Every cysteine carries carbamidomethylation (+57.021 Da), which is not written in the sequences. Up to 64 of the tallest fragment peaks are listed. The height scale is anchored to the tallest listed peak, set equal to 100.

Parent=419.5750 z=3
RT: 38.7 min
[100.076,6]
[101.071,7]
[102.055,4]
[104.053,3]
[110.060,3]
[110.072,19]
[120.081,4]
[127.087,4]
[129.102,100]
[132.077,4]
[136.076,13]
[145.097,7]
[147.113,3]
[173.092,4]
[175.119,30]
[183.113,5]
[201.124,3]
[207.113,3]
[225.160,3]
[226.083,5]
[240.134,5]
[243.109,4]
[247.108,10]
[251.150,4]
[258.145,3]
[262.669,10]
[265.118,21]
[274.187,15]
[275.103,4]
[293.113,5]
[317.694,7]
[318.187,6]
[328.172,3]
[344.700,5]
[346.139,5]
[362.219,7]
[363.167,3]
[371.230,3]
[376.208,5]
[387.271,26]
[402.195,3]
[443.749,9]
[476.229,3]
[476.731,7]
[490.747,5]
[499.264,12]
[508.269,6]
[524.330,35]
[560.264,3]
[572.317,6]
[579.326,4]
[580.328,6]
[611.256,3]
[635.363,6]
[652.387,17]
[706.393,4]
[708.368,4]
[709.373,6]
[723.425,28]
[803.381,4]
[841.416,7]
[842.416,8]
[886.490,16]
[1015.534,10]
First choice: LKEYAQHLVR
Posterior probability: 0.99
Lower-ranked matches: none in contention
Precursor error: -0.4 ppm
Intensity explained: 57%
Bonds covered: 9 of 9
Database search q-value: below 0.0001
Source protein: Uncharacterized protein (DPMN_184266, A0A9D4I679)
Residues: 3423-3432
Order not fixed by the main ion series: none
Matched peaks: {"immonium Q": 101.071, "immonium E": 102.055, "immonium H": 110.072, "immonium Y": 136.076, "y1": 175.119, "b2-NH3": 225.160, "KE-H2O internal": 240.134, "HL internal": 251.150, "KE internal": 258.145, "y4^2": 262.669, "EY-CO internal": 265.118, "y2": 274.187, "EY-H2O internal": 275.103, "EY internal": 293.113, "y5-NH3^2": 318.187, "y6^2": 362.219, "YAQ internal": 363.167, "b3": 371.230, "y3": 387.271, "y7^2": 443.749, "y8-H2O^2": 499.264, "y8^2": 508.269, "y4": 524.330, "y9^2": 572.317, "y5-NH3": 635.363, "y5": 652.387, "y6-NH3": 706.393, "y6": 723.425, "y7": 886.490, "y8": 1015.534}

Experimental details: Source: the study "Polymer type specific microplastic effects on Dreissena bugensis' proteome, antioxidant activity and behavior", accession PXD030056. Sample organism: Dreissena rostriformis bugensis. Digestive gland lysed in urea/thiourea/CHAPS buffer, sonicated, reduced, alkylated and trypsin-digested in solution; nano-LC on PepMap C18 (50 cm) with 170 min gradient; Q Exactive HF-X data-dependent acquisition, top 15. Conditions of this sample: material: digestive gland. Digest: trypsin. Spectra were acquired on Q Exactive HF-X.